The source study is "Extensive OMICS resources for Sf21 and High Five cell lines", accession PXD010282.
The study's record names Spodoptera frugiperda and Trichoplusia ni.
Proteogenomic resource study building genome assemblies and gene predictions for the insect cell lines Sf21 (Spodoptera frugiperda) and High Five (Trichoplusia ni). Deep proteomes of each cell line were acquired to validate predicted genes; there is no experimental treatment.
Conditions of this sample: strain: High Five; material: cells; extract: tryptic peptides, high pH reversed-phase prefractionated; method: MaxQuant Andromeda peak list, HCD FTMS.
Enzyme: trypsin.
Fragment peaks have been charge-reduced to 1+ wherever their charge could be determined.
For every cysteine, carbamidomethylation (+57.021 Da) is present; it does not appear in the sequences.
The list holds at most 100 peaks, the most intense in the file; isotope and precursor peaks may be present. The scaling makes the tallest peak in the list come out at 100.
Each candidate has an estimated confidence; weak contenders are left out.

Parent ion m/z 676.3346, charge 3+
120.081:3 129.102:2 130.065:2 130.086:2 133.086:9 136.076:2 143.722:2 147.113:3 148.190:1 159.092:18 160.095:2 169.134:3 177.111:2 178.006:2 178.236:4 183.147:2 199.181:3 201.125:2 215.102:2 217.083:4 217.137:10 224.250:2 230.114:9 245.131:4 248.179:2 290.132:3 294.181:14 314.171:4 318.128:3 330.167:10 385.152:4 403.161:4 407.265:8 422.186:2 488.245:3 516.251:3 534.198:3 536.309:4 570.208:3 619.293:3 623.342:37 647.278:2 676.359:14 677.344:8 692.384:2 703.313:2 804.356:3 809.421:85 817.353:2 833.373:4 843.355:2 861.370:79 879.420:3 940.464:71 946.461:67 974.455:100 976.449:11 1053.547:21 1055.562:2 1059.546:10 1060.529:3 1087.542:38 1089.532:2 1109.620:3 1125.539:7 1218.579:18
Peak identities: 147.113 y1 +K; 294.181 y2 +F; 407.265 y3 +I; 536.309 y4 +E; 623.342 y5 +S; 809.421 y6 +W; 940.464 y7 +M; 1053.547 y8 +L; 804.356 b8; 861.370 b9 +G; 974.455 b10 +I; 1087.542 b11 +L; 1218.579 b12 +M; 129.102 y1-H2O; 130.086 y1-NH3; 843.355 b9-H2O; 422.186 b9-H2O 2+; 833.373 a9; 946.461 a10; 1059.546 a11; 217.083 int. SE; 217.137 int. LM-CO; 245.131 int. LM; 290.132 int. MW-CO; 318.128 int. MW; 330.167 int. SEI; 385.152 int. WSE-H2O; 403.161 int. WSE; 120.081 immonium F; 159.092 immonium W; 160.095 immonium W isotope
Candidates, best first:
1. GGSERDTTGILMWSEIFK - 99%
Monoisotopic mass: 2025.9830 Da
Precursor error: -0.5 ppm
Cleavages seen: 10 of 17
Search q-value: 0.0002
Order not shown by the fragments: G1-T8